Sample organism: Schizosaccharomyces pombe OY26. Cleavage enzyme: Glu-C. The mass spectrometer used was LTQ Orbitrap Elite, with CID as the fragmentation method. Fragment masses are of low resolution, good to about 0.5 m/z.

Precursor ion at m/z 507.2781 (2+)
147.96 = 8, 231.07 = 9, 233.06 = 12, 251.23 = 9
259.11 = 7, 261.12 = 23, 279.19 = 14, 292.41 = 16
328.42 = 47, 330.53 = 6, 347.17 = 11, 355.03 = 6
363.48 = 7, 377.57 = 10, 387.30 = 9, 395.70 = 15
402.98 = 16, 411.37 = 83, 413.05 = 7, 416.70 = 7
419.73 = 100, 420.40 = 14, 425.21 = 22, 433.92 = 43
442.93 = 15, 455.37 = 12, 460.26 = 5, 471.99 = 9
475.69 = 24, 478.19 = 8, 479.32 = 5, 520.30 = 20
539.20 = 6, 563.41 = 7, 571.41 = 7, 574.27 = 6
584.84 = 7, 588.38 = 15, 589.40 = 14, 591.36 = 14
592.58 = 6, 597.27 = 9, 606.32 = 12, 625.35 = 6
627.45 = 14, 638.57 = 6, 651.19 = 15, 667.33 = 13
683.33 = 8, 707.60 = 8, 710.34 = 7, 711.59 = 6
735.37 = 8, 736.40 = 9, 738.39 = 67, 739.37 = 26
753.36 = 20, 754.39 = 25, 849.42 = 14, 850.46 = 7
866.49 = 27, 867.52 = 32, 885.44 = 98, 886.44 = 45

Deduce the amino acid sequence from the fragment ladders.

The precursor at m/z 507.2781, charge 2+, has a neutral mass of 1012.542 Da.

y ions read from the C-terminal end; the starting point is water plus a proton (19.018):
y1 147.96: +128.94 = E
y2 261.12: +113.16 = L/I
y4 539.20: +278.08 = a gap, perhaps D + Y, or F + M, or M + M(+15.99)
y5 667.33: +128.13 = K/Q
y6 738.39: +71.06 = A
y7 885.44: +147.05 = F
Gap between the last y ion and the whole peptide (MH+): 128.11 = K/Q

Series: b; read from: N-terminus; start: a proton (1.007):
b? 347.17: +346.16 = a gap, perhaps C(+57.02) + W
b? 606.32: +259.15 = a gap, perhaps C(+57.02) + V, or K/Q + M
b? 753.36: +147.04 = F
b? 866.49: +113.13 = L/I
How far from the last b ion to MH+ minus water? 129.05 = E

b 606.32 plus y 539.20 differs from the neutral mass plus two protons by 130.96 = M

Result: KFAKMFIE, 1012.542 Da (calculated). The ladders do not distinguish L from I or K from Q.

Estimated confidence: 99%
Peak assignments: 885.44: y7, 738.39: y6, 886.44: y7 M+1, 433.92: b7^2+, 866.49: b7, 739.37: y6 M+1, 261.12: y2, 753.36: b6, 588.38: b5-H2O, 849.42: b7-NH3, 667.33: y5, 606.32: b5, 347.17: b3, 736.40: b6-NH3, 147.96: y1, 735.37: b6-H2O, 259.11: b2-NH3, 850.46: b7-NH3 M+1, 539.20: y4